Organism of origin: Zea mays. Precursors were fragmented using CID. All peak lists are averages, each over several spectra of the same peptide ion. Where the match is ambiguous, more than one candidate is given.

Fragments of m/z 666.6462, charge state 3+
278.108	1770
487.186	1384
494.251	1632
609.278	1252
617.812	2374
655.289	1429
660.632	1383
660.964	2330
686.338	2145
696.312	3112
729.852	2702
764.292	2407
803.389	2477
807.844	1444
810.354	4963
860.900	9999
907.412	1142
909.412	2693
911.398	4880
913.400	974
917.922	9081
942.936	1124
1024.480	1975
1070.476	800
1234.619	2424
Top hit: YNDFSHPLLTNSDFEAK (0.99)
Modified residues: none | Calculated monoisotopic mass: 1996.9167 Da | Intensity explained: 91% | Residues the ladder does not order: P7-L8, F14-K17
Annotation:
278.108	1770 "b2"
487.186	1384 "internal-DFSH"
494.251	1632 "y4"
609.278	1252 "y5"
617.812	2374 "y11^2"
655.289	1429 "n/a"
660.632	1383 "precursor-18^3"
660.964	2330 "precursor-17^3"
686.338	2145 "y12^2"
696.312	3112 "y6"
729.852	2702 "y13^2"
764.292	2407 "b6"
803.389	2477 "y14^2"
807.844	1444 "n/a"
810.354	4963 "y7"
860.900	9999 "y15^2"
907.412	1142 "n/a"
909.412	2693 "y16-17^2"
911.398	4880 "y8"
913.400	974 "n/a"
917.922	9081 "y16^2"
942.936	1124 "n/a"
1024.480	1975 "y9"
1070.476	800 "b9-17"
1234.619	2424 "y11"